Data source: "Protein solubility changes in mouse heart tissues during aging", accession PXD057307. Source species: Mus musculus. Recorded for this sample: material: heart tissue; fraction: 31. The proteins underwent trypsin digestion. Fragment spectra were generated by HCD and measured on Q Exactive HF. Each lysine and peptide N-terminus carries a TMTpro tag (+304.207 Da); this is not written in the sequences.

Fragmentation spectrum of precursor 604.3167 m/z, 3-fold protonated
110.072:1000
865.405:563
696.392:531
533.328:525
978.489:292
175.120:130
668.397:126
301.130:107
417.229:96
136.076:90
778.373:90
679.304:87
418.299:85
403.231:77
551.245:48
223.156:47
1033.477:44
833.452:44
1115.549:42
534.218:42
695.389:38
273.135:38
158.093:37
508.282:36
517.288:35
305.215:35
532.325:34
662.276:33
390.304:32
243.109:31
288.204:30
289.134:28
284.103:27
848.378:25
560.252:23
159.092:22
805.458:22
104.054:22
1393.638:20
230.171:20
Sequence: LDYHISVQNMMR (almost certain)
Formula: C72[13C]7H128N20[15N]2O22S2; Calculated monoisotopic mass: 1809.9191 Da; Precursor error: +5.1 ppm; Bond coverage: 9 of 11; From protein: ATP synthase peripheral stalk subunit b, mitochondrial (Atp5pb, Q9CQQ7); Residues: 197-208; Protein's organism: Mus musculus; Measured neutral mass: 1809.928 Da; Order not fixed by the main ion series: N9-M11
Interpreted peaks:
110.072:1000 <immonium H>
865.405:563 <y7+>
696.392:531 <b3+>
533.328:525 <b2+>
978.489:292 <y8+>
175.120:130 <y1+>
668.397:126 <a3+>
301.130:107 <int. YH>
417.229:96 <b4++>
136.076:90 <immonium Y>
778.373:90 <y6+>
679.304:87 <y5+>
418.299:85 <b1+>
403.231:77 <unknown>
551.245:48 <y4+>
223.156:47 <unknown>
1033.477:44 <unknown>
833.452:44 <b4+>
1115.549:42 <y9+>
534.218:42 <y4-NH3+>
695.389:38 <unknown>
273.135:38 <int. YH-CO>
158.093:37 <y1-NH3+>
508.282:36 <b6-H2O++>
517.288:35 <b6++>
305.215:35 <whole tag>
532.325:34 <unknown>
662.276:33 <y5-NH3+>
390.304:32 <a1+>
243.109:31 <int. QN>
288.204:30 <unknown>
289.134:28 <y2-NH3+>
284.103:27 <unknown>
848.378:25 <y7-NH3+>
560.252:23 <unknown>
159.092:22 <unknown>
805.458:22 <a4+>
104.054:22 <immonium M>
1393.638:20 <y11+>
230.171:20 <unknown>